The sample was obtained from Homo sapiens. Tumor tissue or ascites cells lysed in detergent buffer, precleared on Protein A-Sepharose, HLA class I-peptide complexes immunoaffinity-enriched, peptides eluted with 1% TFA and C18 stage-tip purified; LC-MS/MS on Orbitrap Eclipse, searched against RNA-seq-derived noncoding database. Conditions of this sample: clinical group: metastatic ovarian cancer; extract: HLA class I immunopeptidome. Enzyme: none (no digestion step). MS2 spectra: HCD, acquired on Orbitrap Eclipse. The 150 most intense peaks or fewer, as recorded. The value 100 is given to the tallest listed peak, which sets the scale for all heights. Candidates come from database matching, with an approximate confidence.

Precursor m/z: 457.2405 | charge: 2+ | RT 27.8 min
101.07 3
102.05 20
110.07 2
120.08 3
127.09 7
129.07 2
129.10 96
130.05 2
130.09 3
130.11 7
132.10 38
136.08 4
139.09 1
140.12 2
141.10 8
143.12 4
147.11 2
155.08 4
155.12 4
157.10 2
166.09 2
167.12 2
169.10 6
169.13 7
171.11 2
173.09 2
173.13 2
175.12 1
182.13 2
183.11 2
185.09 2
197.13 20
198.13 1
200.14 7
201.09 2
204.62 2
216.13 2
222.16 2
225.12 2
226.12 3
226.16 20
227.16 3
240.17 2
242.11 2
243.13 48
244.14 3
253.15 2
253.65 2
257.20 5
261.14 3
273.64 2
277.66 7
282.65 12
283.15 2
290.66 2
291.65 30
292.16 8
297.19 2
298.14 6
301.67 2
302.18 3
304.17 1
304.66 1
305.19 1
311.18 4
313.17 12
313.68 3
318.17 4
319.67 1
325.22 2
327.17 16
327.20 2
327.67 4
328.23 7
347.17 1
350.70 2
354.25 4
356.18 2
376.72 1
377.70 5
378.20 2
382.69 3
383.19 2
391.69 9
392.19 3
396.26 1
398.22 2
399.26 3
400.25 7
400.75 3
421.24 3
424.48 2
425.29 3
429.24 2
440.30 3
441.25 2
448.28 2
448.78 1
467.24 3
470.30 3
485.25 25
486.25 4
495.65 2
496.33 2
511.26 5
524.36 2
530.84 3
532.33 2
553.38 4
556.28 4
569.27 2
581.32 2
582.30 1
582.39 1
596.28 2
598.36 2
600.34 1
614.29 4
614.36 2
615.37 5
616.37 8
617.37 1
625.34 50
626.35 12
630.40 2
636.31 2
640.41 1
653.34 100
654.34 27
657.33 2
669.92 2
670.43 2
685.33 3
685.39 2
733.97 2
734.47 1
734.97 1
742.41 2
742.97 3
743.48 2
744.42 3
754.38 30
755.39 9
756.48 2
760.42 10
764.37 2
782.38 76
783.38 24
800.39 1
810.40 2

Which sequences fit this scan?
GPRSSPAEL
Probability correct: 0.99

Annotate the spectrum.
102.05 (imm(E)), 127.09 (a2), 132.10 (y1), 141.10 (internal-PA-28), 155.08 (b2), 157.10 (internal-SP-28), 169.10 (internal-PA), 173.09 (internal-AE-28), 185.09 (internal-SP), 201.09 (internal-AE), 243.13 (y2-18), 244.14 (y2-18 iso1), 261.14 (y2), 282.65 (b6-18^2+), 283.15 (b6-18^2+ iso1), 291.65 (b6^2+), 292.16 (b6^2+ iso1), 298.14 (internal-PAE), 311.18 (b3), 318.17 (b7-18^2+), 327.17 (b7^2+), 327.67 (b7^2+ iso1), 382.69 (b8-18^2+), 383.19 (b8-18^2+ iso1), 391.69 (b8^2+), 392.19 (b8^2+ iso1), 398.22 (b4), 429.24 (y4), 467.24 (b5-18), 485.25 (b5), 486.25 (b5 iso1), 582.30 (b6), 625.34 (a7), 626.35 (a7 iso1), 636.31 (b7-17), 653.34 (b7), 654.34 (b7 iso1), 754.38 (a8), 755.39 (a8 iso1), 764.37 (b8-18), 782.38 (b8), 783.38 (b8 iso1)

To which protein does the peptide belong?
GRB2-associated-binding protein 2 (GAB2, Q9UQC2), residues 137 to 145.

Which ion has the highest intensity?
m/z 653.34 is b7: the first 7 residues (GPRSSPA), charge 1+.